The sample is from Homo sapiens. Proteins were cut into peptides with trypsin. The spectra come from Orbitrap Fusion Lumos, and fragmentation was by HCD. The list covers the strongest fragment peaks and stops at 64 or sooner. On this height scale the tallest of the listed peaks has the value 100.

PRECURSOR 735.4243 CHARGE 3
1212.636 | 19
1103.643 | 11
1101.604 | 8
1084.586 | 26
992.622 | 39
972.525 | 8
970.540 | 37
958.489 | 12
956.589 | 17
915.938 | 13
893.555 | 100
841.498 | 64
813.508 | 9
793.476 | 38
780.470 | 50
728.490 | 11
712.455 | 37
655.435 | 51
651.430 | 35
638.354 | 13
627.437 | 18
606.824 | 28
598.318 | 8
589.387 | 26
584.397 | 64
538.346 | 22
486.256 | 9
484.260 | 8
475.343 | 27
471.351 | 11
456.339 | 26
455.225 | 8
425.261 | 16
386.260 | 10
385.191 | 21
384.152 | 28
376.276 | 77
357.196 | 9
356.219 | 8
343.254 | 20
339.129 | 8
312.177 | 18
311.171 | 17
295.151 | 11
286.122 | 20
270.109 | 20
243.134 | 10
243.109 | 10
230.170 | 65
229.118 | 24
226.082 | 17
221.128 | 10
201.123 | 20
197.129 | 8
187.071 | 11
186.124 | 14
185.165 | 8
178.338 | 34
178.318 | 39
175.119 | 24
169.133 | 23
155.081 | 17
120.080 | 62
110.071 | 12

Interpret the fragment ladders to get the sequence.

Neutral mass 2203.251 Da (precursor m/z 735.4243, 3+).

y ions in order from the C-terminus, measured from water plus a proton (19.018):
y1 175.119: +156.101 = R
y2 312.177: +137.058 = H
y3 425.261: +113.084 = L/I
y4 538.346: +113.085 = L/I
y5 651.430: +113.084 = L/I
y6 780.470: +129.040 = E
y7 893.555: +113.085 = L/I
y8 992.622: +99.067 = V
Mass difference, last y ion to MH+: 1211.64 = unidentified residues

b ions in order from the N-terminus, measured from a proton (1.007):
b1 343.254: +342.247 = L/I with the terminal +229.16
b2 456.339: +113.085 = L/I
b3 584.397: +128.058 = Q
b4 655.435: +71.038 = A
b5 712.455: +57.020 = G
b6 841.498: +129.043 = E
b7 970.540: +129.042 = E
b8 1084.586: +114.046 = N
b9 1212.636: +128.050 = Q

Calculated mass 2203.253 Da; matched peptide (tmt)-LLQAGEENQVLELLIHR. The steps do not tell L from I, so the letters chosen there are not shown by the ladders.

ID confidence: near certain, 99%
Ion assignments: {"110.071": "imm(H)", "175.119": "y1", "187.071": "int GE", "230.170": "cleaved tag", "243.109": "int NQ", "243.134": "int LE", "295.151": "y2-NH3", "312.177": "y2", "343.254": "b1", "356.219": "int LEL", "425.261": "y3", "456.339": "b2", "538.346": "y4", "584.397": "b3", "627.437": "a4", "651.430": "y5", "655.435": "b4", "712.455": "b5", "780.470": "y6", "841.498": "b6", "893.555": "y7", "970.540": "b7", "992.622": "y8", "1084.586": "b8", "1212.636": "b9"}